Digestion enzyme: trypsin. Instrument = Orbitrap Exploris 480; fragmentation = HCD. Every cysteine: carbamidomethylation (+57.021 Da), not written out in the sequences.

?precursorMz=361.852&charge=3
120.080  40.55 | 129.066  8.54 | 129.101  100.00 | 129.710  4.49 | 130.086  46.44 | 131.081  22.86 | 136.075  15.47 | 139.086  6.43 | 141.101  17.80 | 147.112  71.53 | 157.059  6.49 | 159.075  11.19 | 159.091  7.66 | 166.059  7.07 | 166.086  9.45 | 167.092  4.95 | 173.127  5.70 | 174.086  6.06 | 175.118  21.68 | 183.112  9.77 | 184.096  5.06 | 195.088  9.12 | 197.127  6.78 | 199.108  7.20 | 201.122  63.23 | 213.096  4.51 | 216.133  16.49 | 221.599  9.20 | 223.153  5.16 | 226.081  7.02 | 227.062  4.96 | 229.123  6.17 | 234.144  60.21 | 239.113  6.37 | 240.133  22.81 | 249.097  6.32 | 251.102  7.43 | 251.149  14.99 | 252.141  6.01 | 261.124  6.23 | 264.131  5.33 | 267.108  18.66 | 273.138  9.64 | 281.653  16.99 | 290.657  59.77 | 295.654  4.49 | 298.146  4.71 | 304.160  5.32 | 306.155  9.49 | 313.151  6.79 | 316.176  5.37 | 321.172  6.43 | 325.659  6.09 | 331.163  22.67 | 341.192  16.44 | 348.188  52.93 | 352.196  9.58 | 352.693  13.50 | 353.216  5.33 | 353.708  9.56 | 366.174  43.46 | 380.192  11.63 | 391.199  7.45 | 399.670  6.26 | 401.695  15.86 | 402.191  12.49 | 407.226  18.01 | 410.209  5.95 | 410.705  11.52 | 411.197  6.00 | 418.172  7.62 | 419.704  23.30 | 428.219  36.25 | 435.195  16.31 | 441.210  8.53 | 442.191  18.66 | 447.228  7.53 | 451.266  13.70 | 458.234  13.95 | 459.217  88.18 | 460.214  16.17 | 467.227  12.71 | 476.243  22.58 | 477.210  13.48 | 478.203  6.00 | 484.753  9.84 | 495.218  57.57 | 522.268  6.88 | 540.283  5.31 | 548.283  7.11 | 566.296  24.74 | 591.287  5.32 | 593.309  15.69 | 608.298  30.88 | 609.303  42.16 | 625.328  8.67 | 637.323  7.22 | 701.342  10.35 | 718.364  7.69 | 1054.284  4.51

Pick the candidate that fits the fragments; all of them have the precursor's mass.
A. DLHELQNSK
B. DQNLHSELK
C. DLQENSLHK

It is A, DLHELQNSK. Number of matched b and y ions: 11 for A, 2 for B and 4 for C.

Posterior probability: 0.99
Assignments:
129.101: y1-18
130.086: y1-17
147.112: y1
166.086: y3-17(2+)
201.122: a2
216.133: y2-18
223.153: internal LH-28
229.123: b2
234.144: y2
239.113: b4-18(2+)
249.097: internal HE-18
251.149: internal LH
267.108: internal HE
295.654: b5-18(2+)
331.163: y3-17
348.188: y3
366.174: b3
380.192: internal LHE
419.704: y7-17(2+)
428.219: y7(2+)
458.234: y4-18
459.217: y4-17
460.214: b8-18(2+)
476.243: y4
477.210: b4-18
484.753: y8(2+)
495.218: b4
608.298: b5
701.342: y6-17
718.364: y6